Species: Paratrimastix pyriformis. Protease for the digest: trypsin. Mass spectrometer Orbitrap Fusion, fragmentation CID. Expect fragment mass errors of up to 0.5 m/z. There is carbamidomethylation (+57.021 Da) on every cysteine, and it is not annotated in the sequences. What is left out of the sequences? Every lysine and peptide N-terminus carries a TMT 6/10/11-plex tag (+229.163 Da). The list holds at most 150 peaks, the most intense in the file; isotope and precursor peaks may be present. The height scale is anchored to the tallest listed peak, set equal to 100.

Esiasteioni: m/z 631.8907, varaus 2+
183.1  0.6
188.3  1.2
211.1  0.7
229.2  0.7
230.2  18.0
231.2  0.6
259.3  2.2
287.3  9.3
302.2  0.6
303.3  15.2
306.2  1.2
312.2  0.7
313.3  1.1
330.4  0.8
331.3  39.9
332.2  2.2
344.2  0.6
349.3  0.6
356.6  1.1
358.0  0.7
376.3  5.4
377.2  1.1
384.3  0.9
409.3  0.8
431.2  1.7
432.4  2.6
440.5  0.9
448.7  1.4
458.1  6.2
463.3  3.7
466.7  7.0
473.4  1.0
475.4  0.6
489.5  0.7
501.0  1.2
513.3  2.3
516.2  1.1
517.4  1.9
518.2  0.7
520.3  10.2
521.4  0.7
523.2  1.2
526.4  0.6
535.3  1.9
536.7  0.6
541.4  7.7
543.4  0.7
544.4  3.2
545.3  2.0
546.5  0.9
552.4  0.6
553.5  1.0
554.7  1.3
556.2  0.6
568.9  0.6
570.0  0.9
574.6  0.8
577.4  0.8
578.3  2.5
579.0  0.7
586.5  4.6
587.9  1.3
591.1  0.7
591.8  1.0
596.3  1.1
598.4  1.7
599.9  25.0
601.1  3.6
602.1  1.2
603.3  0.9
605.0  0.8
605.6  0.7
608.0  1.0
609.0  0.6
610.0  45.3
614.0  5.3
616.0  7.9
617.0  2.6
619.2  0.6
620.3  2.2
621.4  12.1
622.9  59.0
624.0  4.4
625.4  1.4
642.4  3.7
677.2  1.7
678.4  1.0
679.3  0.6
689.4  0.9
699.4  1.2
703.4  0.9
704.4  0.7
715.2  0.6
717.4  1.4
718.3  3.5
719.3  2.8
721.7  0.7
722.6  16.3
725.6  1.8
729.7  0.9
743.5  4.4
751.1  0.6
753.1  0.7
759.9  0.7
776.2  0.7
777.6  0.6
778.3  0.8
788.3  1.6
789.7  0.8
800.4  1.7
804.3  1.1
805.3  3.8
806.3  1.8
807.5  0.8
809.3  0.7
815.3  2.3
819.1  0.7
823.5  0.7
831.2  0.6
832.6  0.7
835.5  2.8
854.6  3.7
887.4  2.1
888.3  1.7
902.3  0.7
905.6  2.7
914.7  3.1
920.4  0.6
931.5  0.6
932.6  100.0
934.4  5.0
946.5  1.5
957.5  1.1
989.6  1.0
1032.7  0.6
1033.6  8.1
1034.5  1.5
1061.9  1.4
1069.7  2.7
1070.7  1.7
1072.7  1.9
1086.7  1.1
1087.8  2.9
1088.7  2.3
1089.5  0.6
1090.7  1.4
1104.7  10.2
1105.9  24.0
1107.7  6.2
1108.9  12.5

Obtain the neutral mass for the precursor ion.
1261.767 Da = 2 × (m/z − 1.00728).

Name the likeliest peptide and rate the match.
1. TPLTTGSK (high)

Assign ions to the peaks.
ion	m/z
a1	303.3
b1	331.3
y1	376.3
y1 M+1	377.2
y2	463.3
a3	513.3
y3	520.3
y3 M+1	521.4
b3	541.4
y4	621.4
prec-H2O^2	622.9
b4	642.4
y5	722.6
b5	743.5
y6	835.5
b7	887.4
y7-H2O	914.7
y7	932.6

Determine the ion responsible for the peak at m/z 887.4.
The annotation at m/z 887.4 is b7, which stands for the first 7 residues (TPLTTGS), charge 1+.

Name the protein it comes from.
Uncharacterized protein (PAPYR_9296, A0ABQ8U8R2), residues 350 to 357.